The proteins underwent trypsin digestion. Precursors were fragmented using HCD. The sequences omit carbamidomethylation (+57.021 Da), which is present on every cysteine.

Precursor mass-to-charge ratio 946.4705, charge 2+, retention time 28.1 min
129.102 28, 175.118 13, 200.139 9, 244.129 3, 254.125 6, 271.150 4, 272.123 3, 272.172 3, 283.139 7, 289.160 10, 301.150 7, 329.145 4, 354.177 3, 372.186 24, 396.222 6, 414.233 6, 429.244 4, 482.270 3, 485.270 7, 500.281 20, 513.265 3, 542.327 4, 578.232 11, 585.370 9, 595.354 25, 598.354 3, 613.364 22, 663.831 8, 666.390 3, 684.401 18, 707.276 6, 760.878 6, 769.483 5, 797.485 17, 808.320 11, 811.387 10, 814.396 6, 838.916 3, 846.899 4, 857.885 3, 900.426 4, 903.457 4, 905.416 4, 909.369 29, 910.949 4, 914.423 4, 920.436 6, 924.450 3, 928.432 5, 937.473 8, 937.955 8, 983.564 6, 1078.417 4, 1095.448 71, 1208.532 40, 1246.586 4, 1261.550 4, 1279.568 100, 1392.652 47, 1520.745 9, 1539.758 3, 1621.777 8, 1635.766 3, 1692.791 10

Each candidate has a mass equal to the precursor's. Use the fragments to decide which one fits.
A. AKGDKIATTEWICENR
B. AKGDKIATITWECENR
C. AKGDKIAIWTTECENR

AKGDKIAIWTTECENR (C).

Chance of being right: 99%
Explained peaks: {"175.12": "y1+ +R", "289.16": "y2+ +N", "578.23": "y4+ +CE", "707.28": "y5+ +E", "808.32": "y6+ +T", "909.37": "y7+ +T", "1095.45": "y8+ +W", "1208.53": "y9+ +I", "1279.57": "y10+ +A", "1392.65": "y11+ +I", "1520.75": "y12+ +K", "760.88": "y12++", "1635.77": "y13+ +D", "1692.79": "y14+ +G", "846.90": "y14++", "910.95": "y15++ +K", "200.14": "b2+ +AK", "372.19": "b4+ +GD", "500.28": "b5+ +K", "613.36": "b6+ +I", "684.40": "b7+ +A", "797.49": "b8+ +I", "983.56": "b9+ +W", "271.15": "y2-H2O+", "1078.42": "y8-NH3+", "1261.55": "y10-H2O+", "354.18": "b4-H2O+", "482.27": "b5-H2O+", "595.35": "b6-H2O+", "666.39": "b7-H2O+", "585.37": "a6+", "937.96": "precursor-NH3++", "244.13": "int DK", "301.15": "int KGD", "414.23": "int GDKI", "429.24": "int KGDK"}